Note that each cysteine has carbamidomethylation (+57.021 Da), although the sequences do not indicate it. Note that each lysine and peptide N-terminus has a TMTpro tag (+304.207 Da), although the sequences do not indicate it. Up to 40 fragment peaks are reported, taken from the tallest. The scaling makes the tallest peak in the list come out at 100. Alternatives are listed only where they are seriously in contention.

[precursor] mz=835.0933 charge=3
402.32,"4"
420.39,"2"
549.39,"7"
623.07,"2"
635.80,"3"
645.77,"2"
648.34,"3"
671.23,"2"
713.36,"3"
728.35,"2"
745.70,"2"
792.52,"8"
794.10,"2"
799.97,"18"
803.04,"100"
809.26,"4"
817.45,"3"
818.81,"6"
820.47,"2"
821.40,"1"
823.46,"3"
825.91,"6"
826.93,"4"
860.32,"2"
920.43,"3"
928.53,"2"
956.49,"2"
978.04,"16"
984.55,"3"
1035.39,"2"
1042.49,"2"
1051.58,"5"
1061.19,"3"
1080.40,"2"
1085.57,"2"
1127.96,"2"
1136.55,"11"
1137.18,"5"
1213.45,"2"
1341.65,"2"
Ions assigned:
* 402.32 = y4
* 549.39 = y5
* 648.34 = y6
* 920.43 = y9
* 984.55 = b6
* 1085.57 = b7
* 1213.45 = b8
* 1341.65 = b10
* 728.35 = b11(2+)
* 792.52 = b12(2+)
* 928.53 = b15(2+)
* 978.04 = b16(2+)
* 1051.58 = b17(2+)
* 1136.55 = b19(2+)
Shortlist:
* SLQMGYTQGANQSGQVFGLGR - very likely, 90%
PTMs: only the fixed ones | Formula: C101[13C]7H172N30[15N]2O34S | Theoretical neutral mass: 2502.2610 Da | Explained intensity: 28% | Backbone bonds with an ion: 10 of 20 | Protein match: Calponin-2 (CNN2, Q99439) | Protein's organism: Homo sapiens | Measured neutral mass: 2502.258 Da | Order not shown by the fragments: S1-Y6, G9-A10, S13-Q15, G18-L19, G20-R21

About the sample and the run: The sample derives from Homo sapiens. Digestion was done with trypsin. Instrument = Orbitrap Fusion Lumos; fragmentation = CID. Fragment tolerance: 0.5 m/z.